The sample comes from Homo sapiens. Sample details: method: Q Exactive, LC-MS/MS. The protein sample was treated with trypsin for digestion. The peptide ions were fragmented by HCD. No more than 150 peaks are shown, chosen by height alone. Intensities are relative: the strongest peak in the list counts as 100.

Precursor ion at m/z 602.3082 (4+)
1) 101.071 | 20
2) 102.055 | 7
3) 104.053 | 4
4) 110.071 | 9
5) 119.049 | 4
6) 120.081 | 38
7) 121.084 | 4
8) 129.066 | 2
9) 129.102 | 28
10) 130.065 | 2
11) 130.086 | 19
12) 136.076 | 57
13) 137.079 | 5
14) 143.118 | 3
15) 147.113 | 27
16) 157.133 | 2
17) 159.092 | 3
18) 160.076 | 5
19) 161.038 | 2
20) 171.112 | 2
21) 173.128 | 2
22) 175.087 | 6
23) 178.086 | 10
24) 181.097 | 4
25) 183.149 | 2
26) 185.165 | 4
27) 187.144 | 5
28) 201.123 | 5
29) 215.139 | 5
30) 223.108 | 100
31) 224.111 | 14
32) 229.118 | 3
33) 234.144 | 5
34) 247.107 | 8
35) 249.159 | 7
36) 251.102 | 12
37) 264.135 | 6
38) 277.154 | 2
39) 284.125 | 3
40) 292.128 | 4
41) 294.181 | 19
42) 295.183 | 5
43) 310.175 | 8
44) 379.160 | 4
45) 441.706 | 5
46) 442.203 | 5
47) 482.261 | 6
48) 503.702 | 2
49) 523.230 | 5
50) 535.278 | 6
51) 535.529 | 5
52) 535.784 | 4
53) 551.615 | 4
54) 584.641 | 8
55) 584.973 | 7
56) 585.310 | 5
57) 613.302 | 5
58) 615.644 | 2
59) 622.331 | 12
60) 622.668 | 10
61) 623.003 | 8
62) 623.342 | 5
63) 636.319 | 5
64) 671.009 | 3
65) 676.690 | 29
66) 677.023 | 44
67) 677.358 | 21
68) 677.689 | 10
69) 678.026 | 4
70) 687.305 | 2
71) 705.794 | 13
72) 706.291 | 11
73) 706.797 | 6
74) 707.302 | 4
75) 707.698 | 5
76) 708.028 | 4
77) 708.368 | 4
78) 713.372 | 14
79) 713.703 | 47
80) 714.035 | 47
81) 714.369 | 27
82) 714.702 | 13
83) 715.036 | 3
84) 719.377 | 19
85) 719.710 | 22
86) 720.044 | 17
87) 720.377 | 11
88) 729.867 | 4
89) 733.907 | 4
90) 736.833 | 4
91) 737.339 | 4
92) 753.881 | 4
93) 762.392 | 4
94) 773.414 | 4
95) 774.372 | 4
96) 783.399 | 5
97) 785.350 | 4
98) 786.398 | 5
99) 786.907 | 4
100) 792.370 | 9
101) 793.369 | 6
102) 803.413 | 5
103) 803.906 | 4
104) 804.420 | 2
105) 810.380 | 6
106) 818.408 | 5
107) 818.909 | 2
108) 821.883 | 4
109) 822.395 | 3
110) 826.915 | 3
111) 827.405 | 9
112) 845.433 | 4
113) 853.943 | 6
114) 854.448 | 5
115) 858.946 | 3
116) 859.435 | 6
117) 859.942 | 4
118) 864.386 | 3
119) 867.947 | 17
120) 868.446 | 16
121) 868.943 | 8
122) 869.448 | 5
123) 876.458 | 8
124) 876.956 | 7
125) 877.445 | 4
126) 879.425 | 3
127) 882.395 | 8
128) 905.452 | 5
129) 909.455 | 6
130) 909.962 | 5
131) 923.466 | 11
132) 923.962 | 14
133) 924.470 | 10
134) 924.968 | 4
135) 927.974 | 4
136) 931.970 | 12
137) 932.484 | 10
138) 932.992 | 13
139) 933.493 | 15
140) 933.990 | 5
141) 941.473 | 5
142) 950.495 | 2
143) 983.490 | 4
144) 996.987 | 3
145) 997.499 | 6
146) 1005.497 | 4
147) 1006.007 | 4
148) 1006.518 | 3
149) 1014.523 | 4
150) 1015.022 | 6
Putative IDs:
1. SYQYLVESIRRFPSQEEFK (prob. 99%)
Chemical formula: C110H164N28O33 | Mass error: +0.9 ppm | Bond coverage: 9 of 18 | Order taken from the database: S1-Y2, S8-Q15
Assignments:
- a2, 223.11
- Y immonium, 136.08
- y16+++ isotope, 677.02
- F immonium, 120.08
- y16+++, 676.69
- y1-H2O, 129.10
- y1, 147.11
- y17+++ isotope, 719.71
- y16+++ 2nd isotope, 677.36
- Q immonium, 101.07
- y1-NH3, 130.09
- y2, 294.18
- y17+++, 719.38
- y14-NH3++, 867.95
- y17+++ 2nd isotope, 720.04
- y14-NH3++ isotope, 868.45
- y15++ isotope, 933.49
- a2 isotope, 224.11
- y15++, 932.99
- y15+++, 622.33
- b2, 251.10
- y17+++ 3rd isotope, 720.38
- y16+++ 3rd isotope, 677.69
- y15+++ isotope, 622.67
- y14-NH3++ 2nd isotope, 868.94
- y14++, 876.46
- y14+++, 584.64
- y15+++ 2nd isotope, 623.00
- y14+++ isotope, 584.97
- y14++ isotope, 876.96
- E immonium, 102.06
- int. YQ-CO, 264.14
- y16++ isotope, 1015.02
- y15++ 2nd isotope, 933.99
- y14-NH3++ 3rd isotope, 869.45
- y14+++ 2nd isotope, 585.31
- Y immonium isotope, 137.08
- y2 isotope, 295.18
- y13-NH3++, 818.41
- y15+++ 3rd isotope, 623.34
- int. SI, 201.12
- b3, 379.16
- b16-H2O++, 983.49
- int. YQ, 292.13
- y16++, 1014.52
- y12++, 762.39
- F immonium isotope, 121.08
- b15++, 927.97
- y13+++, 551.62
- y12-NH3++, 753.88
- y13++, 826.92
- int. VE, 229.12
- y2-NH3, 277.15
- y13-NH3++ isotope, 818.91
- int. SI-CO, 173.13